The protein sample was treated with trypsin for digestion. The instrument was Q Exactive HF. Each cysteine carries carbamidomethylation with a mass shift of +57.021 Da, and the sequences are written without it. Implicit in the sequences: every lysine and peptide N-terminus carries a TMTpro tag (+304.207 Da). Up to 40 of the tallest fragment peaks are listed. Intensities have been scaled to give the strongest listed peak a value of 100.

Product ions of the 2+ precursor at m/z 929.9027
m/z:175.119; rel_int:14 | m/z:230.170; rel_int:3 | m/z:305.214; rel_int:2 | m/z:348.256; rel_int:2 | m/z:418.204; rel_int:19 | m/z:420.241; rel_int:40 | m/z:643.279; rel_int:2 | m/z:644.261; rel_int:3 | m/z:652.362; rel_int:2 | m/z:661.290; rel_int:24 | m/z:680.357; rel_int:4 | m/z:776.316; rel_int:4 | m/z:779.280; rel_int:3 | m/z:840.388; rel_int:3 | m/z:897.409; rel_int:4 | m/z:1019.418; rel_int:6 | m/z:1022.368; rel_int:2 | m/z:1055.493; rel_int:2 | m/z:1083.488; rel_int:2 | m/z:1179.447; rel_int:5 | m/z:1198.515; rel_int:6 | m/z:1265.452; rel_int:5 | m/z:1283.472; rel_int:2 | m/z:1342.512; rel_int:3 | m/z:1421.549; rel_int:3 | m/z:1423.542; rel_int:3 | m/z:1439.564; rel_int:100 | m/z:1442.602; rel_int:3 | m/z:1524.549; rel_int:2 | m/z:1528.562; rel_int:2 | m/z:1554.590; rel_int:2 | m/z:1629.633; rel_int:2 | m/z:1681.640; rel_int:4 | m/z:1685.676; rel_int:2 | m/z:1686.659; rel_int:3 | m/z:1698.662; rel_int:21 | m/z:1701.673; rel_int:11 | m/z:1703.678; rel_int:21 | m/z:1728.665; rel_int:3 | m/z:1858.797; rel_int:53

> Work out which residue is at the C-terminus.
Arginine [R].

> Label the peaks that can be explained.
175.12	y_1
305.21	whole tag
418.20	y_3
420.24	b_1
643.28	y_5-H2O
644.26	y_5-NH3
652.36	a_3
661.29	y_5
680.36	b_3
776.32	y_6
779.28	internal PYCGWD
840.39	b_4
897.41	b_5
1019.42	y_8
1055.49	a_6
1083.49	b_6
1179.45	y_9
1198.52	b_7
1342.51	y_10
1421.55	y_11-H2O
1439.56	y_11
1858.80	parent

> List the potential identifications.
DPYCGWDQDQDR - near certain, 99%

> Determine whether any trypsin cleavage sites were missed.
None were missed.

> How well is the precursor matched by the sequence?
The calculated value is m/z 929.9029, and the resulting error is -0.2 ppm.

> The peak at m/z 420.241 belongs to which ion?
The ion b_1 accounts for m/z 420.241: the first residue (D), charge 1+.

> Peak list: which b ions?
b1, b3, b4, b5, b6 and b7.